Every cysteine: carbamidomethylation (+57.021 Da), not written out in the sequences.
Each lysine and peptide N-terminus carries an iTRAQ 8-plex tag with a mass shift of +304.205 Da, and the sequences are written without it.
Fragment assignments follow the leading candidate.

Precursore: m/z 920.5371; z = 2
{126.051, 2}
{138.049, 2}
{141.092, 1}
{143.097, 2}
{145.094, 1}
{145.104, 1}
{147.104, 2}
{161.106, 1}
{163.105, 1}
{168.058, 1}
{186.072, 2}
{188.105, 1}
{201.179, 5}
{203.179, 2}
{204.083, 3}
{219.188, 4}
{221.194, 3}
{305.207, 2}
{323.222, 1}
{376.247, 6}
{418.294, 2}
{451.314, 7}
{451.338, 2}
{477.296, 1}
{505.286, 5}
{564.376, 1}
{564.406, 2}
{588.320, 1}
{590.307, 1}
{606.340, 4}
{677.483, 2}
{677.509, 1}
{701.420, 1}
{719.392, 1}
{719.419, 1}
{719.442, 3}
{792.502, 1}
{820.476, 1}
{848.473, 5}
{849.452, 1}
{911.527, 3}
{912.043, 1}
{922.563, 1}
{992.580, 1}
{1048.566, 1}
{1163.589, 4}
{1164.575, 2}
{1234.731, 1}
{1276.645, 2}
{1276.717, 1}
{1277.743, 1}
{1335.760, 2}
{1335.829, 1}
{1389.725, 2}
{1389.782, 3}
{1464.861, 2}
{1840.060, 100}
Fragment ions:
ion	m/z
y(1) +K	451.31
y(2) +L	564.41
y(3) +L	677.48
y(4) +D	792.50
y(6) +AE	992.58
y(8) +IE	1234.73
y(9) +T	1335.76
b(1) +A	376.25
b(2) +E	505.29
b(3) +T	606.34
b(4) +I	719.42
b(5) +E	848.47
b(7) +AE	1048.57
b(8) +D	1163.59
b(9) +L	1276.65
b(10) +L	1389.73
b(3)-H2O	588.32
b(4)-H2O	701.42
a(2)	477.30
precursor-H2O++	911.53
Assignment: AETIEAEDLLK
Chance of being right: 0.99
Other possibilities: none
Modifications: only the fixed ones
Molecular formula: C67[13C]14H138N18[15N]2O27
Calculated monoisotopic mass: 1839.0451 Da
Bonds covered: 9 of 10
Measured neutral mass: 1839.060 Da
Order taken from the database: A6-E7

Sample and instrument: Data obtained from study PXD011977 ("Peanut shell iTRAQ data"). Organism of origin: Arachis hypogaea. Sample conditions: run type: fraction series; material: shell; extract: high-pH reversed-phase peptide fraction; itraq channels: mixed treatment conditions. Proteolysis was carried out with trypsin. Run on TripleTOF 5600.